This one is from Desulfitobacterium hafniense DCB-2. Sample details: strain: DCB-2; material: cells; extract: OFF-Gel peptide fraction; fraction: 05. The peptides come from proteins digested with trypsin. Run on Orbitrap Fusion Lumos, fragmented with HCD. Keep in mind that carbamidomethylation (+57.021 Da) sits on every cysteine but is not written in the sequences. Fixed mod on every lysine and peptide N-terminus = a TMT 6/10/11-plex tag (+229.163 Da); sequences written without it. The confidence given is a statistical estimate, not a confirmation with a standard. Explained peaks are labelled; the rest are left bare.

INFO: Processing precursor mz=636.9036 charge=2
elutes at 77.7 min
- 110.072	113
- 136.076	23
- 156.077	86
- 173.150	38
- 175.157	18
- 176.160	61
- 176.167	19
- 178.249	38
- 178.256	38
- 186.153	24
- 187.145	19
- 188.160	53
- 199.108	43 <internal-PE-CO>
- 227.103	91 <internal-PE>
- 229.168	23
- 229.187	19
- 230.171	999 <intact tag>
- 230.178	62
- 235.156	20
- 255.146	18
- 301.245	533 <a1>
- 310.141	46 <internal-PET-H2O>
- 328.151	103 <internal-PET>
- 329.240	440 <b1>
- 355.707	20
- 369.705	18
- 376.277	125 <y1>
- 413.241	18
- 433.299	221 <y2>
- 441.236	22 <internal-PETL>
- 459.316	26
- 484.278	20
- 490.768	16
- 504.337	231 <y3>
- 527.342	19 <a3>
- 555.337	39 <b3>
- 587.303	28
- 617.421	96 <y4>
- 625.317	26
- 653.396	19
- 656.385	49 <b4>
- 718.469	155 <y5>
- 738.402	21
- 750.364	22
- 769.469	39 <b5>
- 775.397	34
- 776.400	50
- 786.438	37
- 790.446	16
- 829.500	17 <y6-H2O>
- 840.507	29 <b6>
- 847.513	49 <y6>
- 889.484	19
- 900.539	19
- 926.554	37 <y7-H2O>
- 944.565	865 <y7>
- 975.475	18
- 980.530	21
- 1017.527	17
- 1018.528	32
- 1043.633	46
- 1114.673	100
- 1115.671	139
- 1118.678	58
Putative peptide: VPETLAGK [99%]
Modified residues: only the fixed ones
Elemental formula: C52[13C]8H103N11[15N]2O16
Theoretical neutral mass: 1271.7855 Da
Mass error: +5.6 ppm
Explained intensity: 74%
From protein: ATPase AAA-2 domain protein (Dhaf_0389, B8G1T3)
Location: 238-245
Species: Desulfitobacterium hafniense
Residues whose order the peaks leave open: none